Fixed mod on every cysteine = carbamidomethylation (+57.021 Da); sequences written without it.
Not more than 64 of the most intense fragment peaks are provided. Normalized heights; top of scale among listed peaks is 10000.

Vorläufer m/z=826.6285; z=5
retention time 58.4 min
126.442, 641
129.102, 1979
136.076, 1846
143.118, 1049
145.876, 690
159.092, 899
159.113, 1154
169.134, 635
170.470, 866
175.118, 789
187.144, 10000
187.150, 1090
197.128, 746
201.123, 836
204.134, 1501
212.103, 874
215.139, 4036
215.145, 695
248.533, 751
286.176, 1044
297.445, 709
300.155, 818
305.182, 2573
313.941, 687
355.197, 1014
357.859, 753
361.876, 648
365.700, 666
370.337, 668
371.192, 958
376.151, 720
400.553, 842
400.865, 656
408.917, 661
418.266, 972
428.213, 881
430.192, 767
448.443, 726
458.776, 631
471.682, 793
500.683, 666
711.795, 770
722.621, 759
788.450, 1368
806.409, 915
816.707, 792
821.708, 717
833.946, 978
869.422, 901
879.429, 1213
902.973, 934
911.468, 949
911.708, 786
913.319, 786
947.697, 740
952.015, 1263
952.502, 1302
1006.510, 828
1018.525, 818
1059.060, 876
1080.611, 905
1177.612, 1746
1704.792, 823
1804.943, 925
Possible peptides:
1) TLASVQTLDESRLPEGDVTVDVHWSSLNYKDALAITGK (prob. 90%)
Modifications: none; Elemental formula: C181H290N48O62; Intensity explained: 48%; Bonds covered: 10 of 37; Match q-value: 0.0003; Source protein: Probable acrylyl-CoA reductase AcuI (acuI, P26646); Organism: Escherichia coli; Measured neutral mass: 4128.106 Da; Order not shown by the fragments: T1-L2, S4-T19, V20-D21, V22-H23, W24-Y29, D31-A34, G37-K38
Annotation:
126.442, 641 [?]
129.102, 1979 [y1-H2O]
136.076, 1846 [imm Y]
143.118, 1049 [?]
145.876, 690 [?]
159.092, 899 [imm W]
159.113, 1154 [?]
169.134, 635 [?]
170.470, 866 [?]
175.118, 789 [?]
187.144, 10000 [a2]
187.150, 1090 [?]
197.128, 746 [b2-H2O]
201.123, 836 [y4-NH3²⁺]
204.134, 1501 [y2]
212.103, 874 [?]
215.139, 4036 [b2]
215.145, 695 [?]
248.533, 751 [?]
286.176, 1044 [b3]
297.445, 709 [?]
300.155, 818 [internal-DAL]
305.182, 2573 [y3]
313.941, 687 [?]
355.197, 1014 [b4-H2O]
357.859, 753 [?]
361.876, 648 [?]
365.700, 666 [?]
370.337, 668 [?]
371.192, 958 [internal-DALA]
376.151, 720 [?]
400.553, 842 [?]
400.865, 656 [?]
408.917, 661 [?]
418.266, 972 [y4]
428.213, 881 [?]
430.192, 767 [?]
448.443, 726 [?]
458.776, 631 [y9²⁺]
471.682, 793 [?]
500.683, 666 [?]
711.795, 770 [?]
722.621, 759 [?]
788.450, 1368 [y8]
806.409, 915 [?]
816.707, 792 [?]
821.708, 717 [?]
833.946, 978 [y15²⁺]
869.422, 901 [?]
879.429, 1213 [?]
902.973, 934 [?]
911.468, 949 [?]
911.708, 786 [?]
913.319, 786 [?]
947.697, 740 [?]
952.015, 1263 [y17²⁺]
952.502, 1302 [?]
1006.510, 828 [?]
1018.525, 818 [?]
1059.060, 876 [y19²⁺]
1080.611, 905 [?]
1177.612, 1746 [?]
1704.792, 823 [?]
1804.943, 925 [?]

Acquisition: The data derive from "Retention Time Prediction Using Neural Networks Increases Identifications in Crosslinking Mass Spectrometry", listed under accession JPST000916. Species: Escherichia coli. E. coli K-12 lysate SEC-fractionated, crosslinked with DSS, pooled, reduced/alkylated, LysC/trypsin digested, SCX and hSAX fractionated; nano-RP C18 50 cm LC, Q Exactive HF (or Fusion Lumos), top10 stepped-HCD, precursors z=3-6. Recorded for this sample: material: Fanconi anaemia monoubiquitin ligase complex; extract: SCX fractionation; fraction: SCX 25 to 28. The peptides result from digestion with trypsin.